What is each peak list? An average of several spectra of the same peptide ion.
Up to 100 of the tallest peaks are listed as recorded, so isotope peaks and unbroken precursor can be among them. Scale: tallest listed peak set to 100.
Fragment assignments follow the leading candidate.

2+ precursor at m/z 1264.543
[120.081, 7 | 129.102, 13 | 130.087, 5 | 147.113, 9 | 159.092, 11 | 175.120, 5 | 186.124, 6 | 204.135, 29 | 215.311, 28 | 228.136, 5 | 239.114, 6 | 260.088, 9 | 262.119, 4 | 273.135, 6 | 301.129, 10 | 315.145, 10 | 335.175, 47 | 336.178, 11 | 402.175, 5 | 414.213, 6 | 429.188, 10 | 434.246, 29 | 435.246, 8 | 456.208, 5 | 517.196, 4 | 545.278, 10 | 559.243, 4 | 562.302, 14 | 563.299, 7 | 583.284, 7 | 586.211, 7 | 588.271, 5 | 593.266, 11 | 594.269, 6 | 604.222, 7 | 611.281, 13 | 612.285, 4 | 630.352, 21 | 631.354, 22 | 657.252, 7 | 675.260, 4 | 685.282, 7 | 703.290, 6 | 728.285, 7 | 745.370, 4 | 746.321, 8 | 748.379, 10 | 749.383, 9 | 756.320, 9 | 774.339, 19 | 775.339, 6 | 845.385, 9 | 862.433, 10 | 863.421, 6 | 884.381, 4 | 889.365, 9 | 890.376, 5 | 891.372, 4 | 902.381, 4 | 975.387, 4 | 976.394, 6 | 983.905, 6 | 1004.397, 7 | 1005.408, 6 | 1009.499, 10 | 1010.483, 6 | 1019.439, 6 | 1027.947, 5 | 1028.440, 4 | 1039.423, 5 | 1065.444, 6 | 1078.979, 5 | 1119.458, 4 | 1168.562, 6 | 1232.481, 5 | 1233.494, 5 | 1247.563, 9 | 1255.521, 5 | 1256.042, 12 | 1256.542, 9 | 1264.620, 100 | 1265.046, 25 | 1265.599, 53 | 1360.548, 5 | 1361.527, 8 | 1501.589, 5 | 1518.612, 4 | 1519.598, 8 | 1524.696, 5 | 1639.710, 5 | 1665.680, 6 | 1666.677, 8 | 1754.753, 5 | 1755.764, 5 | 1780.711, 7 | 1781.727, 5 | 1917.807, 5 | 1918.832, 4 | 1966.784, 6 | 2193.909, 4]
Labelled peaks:
F immonium 120.081
y1-H2O 129.102
y1-NH3 130.087
y1 147.113
W immonium 159.092
y2-H2O 186.124
y2 204.135
internal QV 228.136
internal TH 239.114
b3 260.088
internal FN 262.119
internal HY-CO 273.135
internal HY 301.129
internal WQ 315.145
y3 335.175
y3 isotope 336.178
internal THY 402.175
internal WQV 414.213
internal NWQ 429.188
y4 434.246
y4 isotope 435.246
b5-H2O 456.208
y5-NH3 545.278
y5 562.302
y5 isotope 563.299
a6 583.284
b6-H2O 593.266
b6-H2O isotope 594.269
b6 611.281
b6 isotope 612.285
y6 748.379
y6 isotope 749.383
b7-H2O 756.320
b7 774.339
b7 isotope 775.339
y7-NH3 845.385
y7 862.433
b8 889.365
b8 isotope 890.376
b8 2nd isotope 891.372
b17-NH3²⁺ 975.387
a9 976.394
b17²⁺ 983.905
b9 1004.397
b9 isotope 1005.408
y8 1009.499
y17-NH3²⁺ 1019.439
y17²⁺ 1027.947
y17²⁺ isotope 1028.440
b18-NH3²⁺ 1039.423
precursor-H2O²⁺ 1255.521
precursor-NH3²⁺ 1256.042
precursor-NH3²⁺ isotope 1256.542
b12 1361.527
b14-H2O 1501.589
b14 1519.598
y13 1524.696
y14 1639.710
b15 1666.677
y15 1754.753
y15 isotope 1755.764
b16 1780.711
b16 isotope 1781.727
y16 1917.807
y16 isotope 1918.832
b17 1966.784
b19 2193.909
Peptide call: DGSITHYDDN[Deamidated]NQSAFNWQVMGK
Posterior probability: 75%
Not ruled out: DGSITHYDDNNQSAFN[Deamidated]WQVMGK (prob. 10%); DGSITHYDDNN[Deamidated]QSAFNWQVMGK (prob. 10%)
These differ only in where the modification sits.

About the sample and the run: Biological source: Escherichia coli. Precursors were fragmented using HCD.